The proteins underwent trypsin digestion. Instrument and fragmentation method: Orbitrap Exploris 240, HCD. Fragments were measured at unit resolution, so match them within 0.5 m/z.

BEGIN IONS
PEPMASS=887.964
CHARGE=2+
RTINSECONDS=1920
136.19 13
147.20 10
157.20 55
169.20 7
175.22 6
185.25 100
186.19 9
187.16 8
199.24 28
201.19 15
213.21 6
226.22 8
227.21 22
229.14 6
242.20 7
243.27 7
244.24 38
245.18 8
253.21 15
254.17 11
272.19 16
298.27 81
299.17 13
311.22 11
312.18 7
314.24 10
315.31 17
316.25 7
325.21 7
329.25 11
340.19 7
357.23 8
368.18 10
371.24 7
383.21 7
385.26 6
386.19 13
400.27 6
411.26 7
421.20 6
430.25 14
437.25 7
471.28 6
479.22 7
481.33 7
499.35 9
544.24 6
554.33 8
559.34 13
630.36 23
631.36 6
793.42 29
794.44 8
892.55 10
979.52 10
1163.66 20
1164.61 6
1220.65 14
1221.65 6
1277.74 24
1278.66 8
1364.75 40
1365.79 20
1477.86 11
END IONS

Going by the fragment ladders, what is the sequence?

Charge 2+ and m/z 887.964 put the neutral mass of the precursor at 1773.913 Da.

Reading from the C-terminal end, the y series starts at water plus a proton (19.018):
y1 147.20: +128.18 = K/Q
y2 244.24: +97.04 = P
y3 315.31: +71.07 = A
y4 430.25: +114.94 = D
y5 559.34: +129.09 = E
y6 630.36: +71.02 = A
y7 793.42: +163.06 = Y
y8 892.55: +99.13 = V
y9 979.52: +86.97 = S
y11 1163.66: +184.14 = perhaps A + L/I, or P + S (order unknown)
y12 1220.65: +56.99 = G
y13 1277.74: +57.09 = G
y14 1364.75: +87.01 = S
y15 1477.86: +113.11 = L/I
The whole peptide (MH+) lies 297.06 above the last y ion, matching an unresolved gap

b series, read from the N-terminus, beginning at a proton (1.007):
b2 185.25: +184.24 = perhaps A + L/I, or P + S (order unknown)
b3 298.27: +113.02 = L/I
b4 411.26: +112.99 = L/I

Combined: [184.24]LLSGG[184.14]SVYAEDAP(K/Q). These steps give only the mass of each gap. I and L are not distinguished.

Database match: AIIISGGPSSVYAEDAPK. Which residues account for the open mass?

- AI: calculated 184.121, observed 184.24
- PS: calculated 184.085, observed 184.14
The whole peptide comes to 1773.915 Da, against 1773.913 measured.

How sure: 99%
Peak annotations:
136.19  Imm-Y
147.20  y(1)
157.20  a(2)
185.25  b(2)
226.22  y(2)-18
227.21  y(2)-17
244.24  y(2)
298.27  b(3)
315.31  y(3)
411.26  b(4)
430.25  y(4)
559.34  y(5)
630.36  y(6)
631.36  y(6) iso1
793.42  y(7)
794.44  y(7) iso1
892.55  y(8)
979.52  y(9)
1163.66  y(11)
1164.61  y(11) iso1
1220.65  y(12)
1221.65  y(12) iso1
1277.74  y(13)
1278.66  y(13) iso1
1364.75  y(14)
1365.79  y(14) iso1
1477.86  y(15)